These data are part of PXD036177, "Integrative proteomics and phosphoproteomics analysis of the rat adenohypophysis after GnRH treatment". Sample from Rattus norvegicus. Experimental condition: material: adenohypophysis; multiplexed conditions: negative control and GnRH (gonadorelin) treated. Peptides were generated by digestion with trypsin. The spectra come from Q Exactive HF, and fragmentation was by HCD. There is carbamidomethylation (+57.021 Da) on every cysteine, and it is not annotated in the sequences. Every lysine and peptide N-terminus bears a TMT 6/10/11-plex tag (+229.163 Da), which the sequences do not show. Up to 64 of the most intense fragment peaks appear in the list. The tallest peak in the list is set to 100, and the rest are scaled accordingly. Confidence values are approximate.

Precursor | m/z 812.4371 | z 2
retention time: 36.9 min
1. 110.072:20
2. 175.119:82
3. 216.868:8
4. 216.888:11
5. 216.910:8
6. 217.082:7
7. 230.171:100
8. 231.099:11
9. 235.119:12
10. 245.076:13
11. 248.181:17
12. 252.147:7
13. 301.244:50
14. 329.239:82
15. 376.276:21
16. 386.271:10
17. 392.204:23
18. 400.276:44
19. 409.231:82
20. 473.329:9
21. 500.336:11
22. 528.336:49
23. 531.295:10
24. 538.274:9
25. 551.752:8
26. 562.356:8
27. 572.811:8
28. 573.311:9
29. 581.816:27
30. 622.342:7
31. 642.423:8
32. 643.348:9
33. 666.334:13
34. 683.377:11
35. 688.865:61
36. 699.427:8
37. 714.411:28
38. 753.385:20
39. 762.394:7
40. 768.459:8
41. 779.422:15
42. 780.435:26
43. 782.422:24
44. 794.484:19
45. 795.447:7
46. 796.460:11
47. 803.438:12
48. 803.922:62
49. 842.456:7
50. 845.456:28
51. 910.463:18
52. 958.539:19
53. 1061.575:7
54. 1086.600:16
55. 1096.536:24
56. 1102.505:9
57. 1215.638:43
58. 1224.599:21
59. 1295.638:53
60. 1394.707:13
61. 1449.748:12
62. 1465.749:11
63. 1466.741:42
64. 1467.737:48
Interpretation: VAQWMIQEPHR, 0.99
Chemical formula: C70[13C]4H115N20[15N]O18S | Theoretical neutral mass: 1622.8554 Da | Mass error: +2.6 ppm | Bonds covered: 9 of 10 | Protein's organism: Rattus norvegicus | Observed mass: 1622.860 Da
Labelled peaks:
mz,ion
110.072,imm. H
175.119,y1
230.171,tag ion
235.119,int. PH
301.244,a1
329.239,b1
392.204,y3-NH3
400.276,b2
409.231,y3
500.336,a3
528.336,b3
538.274,y4
666.334,y5
714.411,b4
762.394,y6-NH3
779.422,y6
803.438,prec-H2O++
803.922,prec-NH3++
845.456,b5
910.463,y7
958.539,b6
1086.600,b7
1096.536,y8
1215.638,b8
1224.599,y9
1295.638,y10
1449.748,b10